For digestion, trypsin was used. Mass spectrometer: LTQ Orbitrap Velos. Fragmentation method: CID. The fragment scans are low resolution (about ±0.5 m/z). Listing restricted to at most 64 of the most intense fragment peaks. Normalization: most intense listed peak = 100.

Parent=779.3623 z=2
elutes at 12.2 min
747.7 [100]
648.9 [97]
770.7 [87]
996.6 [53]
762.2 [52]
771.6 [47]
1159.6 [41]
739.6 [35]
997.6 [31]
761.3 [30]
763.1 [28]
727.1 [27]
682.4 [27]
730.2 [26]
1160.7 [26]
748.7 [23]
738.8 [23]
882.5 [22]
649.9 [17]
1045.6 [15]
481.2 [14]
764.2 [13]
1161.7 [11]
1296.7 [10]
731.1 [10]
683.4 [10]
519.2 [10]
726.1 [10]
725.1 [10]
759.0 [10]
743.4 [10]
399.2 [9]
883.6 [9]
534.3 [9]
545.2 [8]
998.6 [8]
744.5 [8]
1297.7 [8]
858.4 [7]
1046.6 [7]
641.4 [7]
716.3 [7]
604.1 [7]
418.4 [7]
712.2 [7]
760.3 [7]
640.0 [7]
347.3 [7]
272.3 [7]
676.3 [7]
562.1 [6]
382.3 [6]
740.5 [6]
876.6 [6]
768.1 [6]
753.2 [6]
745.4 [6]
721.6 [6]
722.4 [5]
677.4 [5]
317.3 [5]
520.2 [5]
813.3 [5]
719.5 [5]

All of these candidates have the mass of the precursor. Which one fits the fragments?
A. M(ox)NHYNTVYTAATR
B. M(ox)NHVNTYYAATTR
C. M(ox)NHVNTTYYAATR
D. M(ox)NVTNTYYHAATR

A - M(ox)NHYNTVYTAATR. Matches (b and y ions) = 15 for A, 9 for B, 8 for C and 6 for D.

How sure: confident
Marked peaks:
648.9,y11²⁺
770.7,precursor-H2O²⁺
996.6,y9
1159.6,y10
997.6,y9 M+1
682.4,y6
1160.7,y10 M+1
882.5,y8
1296.7,y11
683.4,y6 M+1
519.2,y5
399.2,b3
883.6,y8 M+1
534.3,a4
545.2,b4-NH3
1297.7,y11 M+1
858.4,b7-H2O
418.4,y4
760.3,b6-NH3
347.3,y3
676.3,b5